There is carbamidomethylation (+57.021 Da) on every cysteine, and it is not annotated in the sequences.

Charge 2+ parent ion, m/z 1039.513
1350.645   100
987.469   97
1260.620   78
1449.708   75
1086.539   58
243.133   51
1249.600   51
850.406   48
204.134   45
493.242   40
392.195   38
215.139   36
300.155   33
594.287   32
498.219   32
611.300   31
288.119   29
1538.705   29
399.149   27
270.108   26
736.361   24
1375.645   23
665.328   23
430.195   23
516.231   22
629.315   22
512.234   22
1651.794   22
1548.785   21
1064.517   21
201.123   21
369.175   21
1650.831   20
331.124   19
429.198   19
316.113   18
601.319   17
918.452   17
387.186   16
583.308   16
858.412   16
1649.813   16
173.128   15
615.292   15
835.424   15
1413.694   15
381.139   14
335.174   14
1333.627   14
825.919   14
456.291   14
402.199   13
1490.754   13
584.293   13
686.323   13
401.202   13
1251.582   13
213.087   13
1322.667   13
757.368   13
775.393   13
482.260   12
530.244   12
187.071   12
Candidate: LEGETVVTYVHNAATTGMGK (0.99)
Modified residues: none; Matched intensity: 66%; Protein match: Elongation factor Ts (tsf, Q5LRZ5); Position in protein: 141-160; Protein's organism: Ruegeria pomeroyi; Residues whose order the peaks leave open: L1-E2, G19-K20
Marked peaks: 173.128 internal TV-CO, 187.071 internal EG, 201.123 internal TV, 204.134 y2, 215.139 a2, 243.133 b2, 270.108 internal GET-H2O, 288.119 internal GET, 300.155 b3, 316.113 internal EGE, 335.174 y3, 387.186 internal GETV, 392.195 y4, 401.202 a4, 429.198 b4, 493.242 y5, 512.234 b5-H2O, 530.244 b5, 594.287 y6, 601.319 a6, 611.300 b6-H2O, 629.315 b6, 665.328 y7, 736.361 y8, 850.406 y9, 918.452 y18^2, 987.469 y10, 1086.539 y11, 1249.600 y12, 1333.627 y13-NH3, 1350.645 y13, 1413.694 b13, 1449.708 y14, 1548.785 y15, 1649.813 y16

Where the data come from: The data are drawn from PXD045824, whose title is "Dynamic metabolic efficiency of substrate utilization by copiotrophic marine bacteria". Species in the dataset: Alteromonas macleodii and Ruegeria pomeroyi DSS-3. The sample: strain: DSS-3; material: cells; medium: acetate. The protease used was trypsin. Measurements were performed with Orbitrap Fusion as the instrument.